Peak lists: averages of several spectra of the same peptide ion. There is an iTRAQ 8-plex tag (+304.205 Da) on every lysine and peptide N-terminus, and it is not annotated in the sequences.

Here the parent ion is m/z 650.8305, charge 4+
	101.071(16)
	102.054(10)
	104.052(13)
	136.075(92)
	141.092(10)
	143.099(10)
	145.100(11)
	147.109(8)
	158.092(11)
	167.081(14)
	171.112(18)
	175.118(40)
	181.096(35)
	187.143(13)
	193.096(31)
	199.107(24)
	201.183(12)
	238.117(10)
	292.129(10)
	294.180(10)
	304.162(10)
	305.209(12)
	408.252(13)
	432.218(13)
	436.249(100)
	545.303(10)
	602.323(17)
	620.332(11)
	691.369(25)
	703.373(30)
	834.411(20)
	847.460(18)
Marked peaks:
ion	m/z
y1+ +R	175.118
y2+ +E	304.162
y3+ +Q	432.218
y4+ +L	545.303
y6+ +GT	703.373
y7+ +M	834.411
b1+ +M	436.249
b3+ +PS	620.332
b4+ +A	691.369
b6+ +VG	847.460
y1-NH3+	158.092
b3-H2O+	602.323
a1+	408.252
int AV	171.112
int PT-H2O	181.096
int PT	199.107
int YQ	292.129
imm Q	101.071
imm E	102.054
imm M	104.052
imm Y	136.075
tag ion	305.209
Candidate peptides:
  MPSAVGYQPTLSTEMGTLQER: high, 99%
Modifications: only the fixed ones
Formula: C104[13C]7H182N29[15N]O37S2
Protein: ATP synthase subunit beta, chloroplastic (atpB, P19366)
Position in protein: 292-312
Stretches of unproven order: P2-S3, V5-G6, Y7-E14, G16-T17

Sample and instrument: The sample material stems from Arabidopsis thaliana. Precursor fragmentation: HCD.